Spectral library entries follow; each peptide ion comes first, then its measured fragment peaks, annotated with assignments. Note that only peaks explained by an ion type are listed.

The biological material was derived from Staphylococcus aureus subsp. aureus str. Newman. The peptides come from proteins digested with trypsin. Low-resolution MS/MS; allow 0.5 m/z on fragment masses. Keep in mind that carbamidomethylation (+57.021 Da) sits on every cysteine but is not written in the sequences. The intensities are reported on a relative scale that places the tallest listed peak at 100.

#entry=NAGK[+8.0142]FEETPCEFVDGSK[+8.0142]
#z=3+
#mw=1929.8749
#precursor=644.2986
n | MZ | rel_int | assignment
1 | 242.24 | 14 | y_2
2 | 414.39 | 3 | y_4
3 | 443.33 | 5 | b_8(2+)
4 | 523.77 | 100 | y_9(2+)
5 | 526.42 | 5 | b_5
6 | 571.92 | 7 | b_10(2+)
7 | 574.29 | 11 | y_10(2+)
8 | 660.44 | 7 | y_6
9 | 784.47 | 6 | b_7
10 | 789.54 | 8 | y_7
11 | 864.56 | 16 | y_15-H2O(2+)
12 | 873.35 | 44 | y_15(2+)
13 | 885.52 | 32 | b_8
14 | 949.58 | 6 | y_8
15 | 1046.73 | 19 | y_9
END
Confidence: secure

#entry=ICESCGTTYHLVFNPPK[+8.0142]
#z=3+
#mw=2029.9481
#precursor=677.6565
n | MZ | rel_int | assignment
1 | 274.17 | 4 | b_2
2 | 349.37 | 5 | y_3
3 | 480.44 | 2 | y_8(2+)
4 | 634.11 | 8 | y_16-H2O(3+)
5 | 640.12 | 22 | y_16(3+)
6 | 771.29 | 10 | y_13(2+)
7 | 814.97 | 16 | y_14(2+)
8 | 822.66 | 5 | y_7
9 | 870.76 | 22 | y_15-H2O(2+)
10 | 879.65 | 100 | y_15(2+)
11 | 950.79 | 3 | y_16-H2O(2+)
12 | 959.71 | 30 | y_8 or y_16(2+)
END
Confidence: secure

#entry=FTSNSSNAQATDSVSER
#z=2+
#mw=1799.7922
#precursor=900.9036
n | MZ | rel_int | assignment
1 | 391.32 | 29 | y_3
2 | 392.20 | 3 | y_3 isotope
3 | 490.29 | 10 | y_4
4 | 519.32 | 3 | b_5-H2O
5 | 577.41 | 28 | y_5
6 | 624.37 | 8 | b_6
7 | 676.38 | 8 | y_13(2+)
8 | 692.40 | 39 | y_6
9 | 768.18 | 27 | y_15-H2O(2+)
10 | 792.46 | 23 | b_8-NH3
11 | 793.53 | 87 | y_7
12 | 809.39 | 12 | b_8
13 | 827.69 | 9 | y_16(2+)
14 | 864.51 | 100 | y_8
15 | 865.66 | 17 | y_8 isotope
16 | 920.56 | 13 | b_9-NH3
17 | 937.68 | 18 | b_9
18 | 974.59 | 15 | y_9-H2O
19 | 990.66 | 12 | b_10-H2O
20 | 992.61 | 65 | y_9
21 | 1045.55 | 4 | y_10-H2O
22 | 1063.68 | 47 | y_10
23 | 1091.63 | 7 | b_11-H2O
24 | 1092.79 | 6 | b_11-H2O isotope
25 | 1109.75 | 8 | b_11
26 | 1160.62 | 3 | y_11-NH3
27 | 1177.63 | 36 | y_11
28 | 1224.72 | 11 | b_12
29 | 1264.72 | 28 | y_12
30 | 1351.79 | 30 | y_13
31 | 1393.79 | 8 | b_14-NH3
32 | 1410.86 | 11 | b_14
33 | 1552.80 | 4 | y_15
END
Confidence: secure